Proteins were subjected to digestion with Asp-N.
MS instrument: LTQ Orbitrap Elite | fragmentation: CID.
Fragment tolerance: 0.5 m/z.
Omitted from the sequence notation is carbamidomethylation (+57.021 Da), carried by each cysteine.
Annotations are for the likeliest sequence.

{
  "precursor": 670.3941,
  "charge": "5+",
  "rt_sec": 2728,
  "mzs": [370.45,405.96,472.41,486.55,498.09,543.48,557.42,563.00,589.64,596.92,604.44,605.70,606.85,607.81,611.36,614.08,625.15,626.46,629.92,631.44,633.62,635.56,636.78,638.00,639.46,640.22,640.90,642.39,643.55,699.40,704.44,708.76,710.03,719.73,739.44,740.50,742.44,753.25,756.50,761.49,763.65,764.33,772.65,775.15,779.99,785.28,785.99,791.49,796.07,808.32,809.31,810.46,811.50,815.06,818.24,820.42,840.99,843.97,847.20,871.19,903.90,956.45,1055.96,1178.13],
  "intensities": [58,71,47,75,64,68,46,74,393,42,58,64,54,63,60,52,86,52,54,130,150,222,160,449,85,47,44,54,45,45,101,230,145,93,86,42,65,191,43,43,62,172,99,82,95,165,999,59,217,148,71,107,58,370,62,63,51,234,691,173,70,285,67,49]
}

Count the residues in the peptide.
31 residues.

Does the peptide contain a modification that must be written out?
No modification to report.

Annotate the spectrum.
{"761.49": "y6", "708.76": "y12(2+)", "772.65": "y13(2+) +K", "808.32": "y14(2+) +A", "843.97": "y15(2+) +A", "956.45": "y17(2+) +PK", "638.00": "y17(3+)", "704.44": "y19(3+) +AQ", "753.25": "y20(3+) +F", "847.20": "y23(3+) +PSP", "739.44": "b7", "810.46": "b8 +A", "719.73": "b14(2+)", "740.50": "b7 isotope", "811.50": "b8 isotope"}

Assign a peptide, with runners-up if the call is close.
APKSKKVAPSPFAQPKAAKTTKNPLFVSRPR
Estimated confidence: 99%

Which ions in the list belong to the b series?
b7, b8 and b14.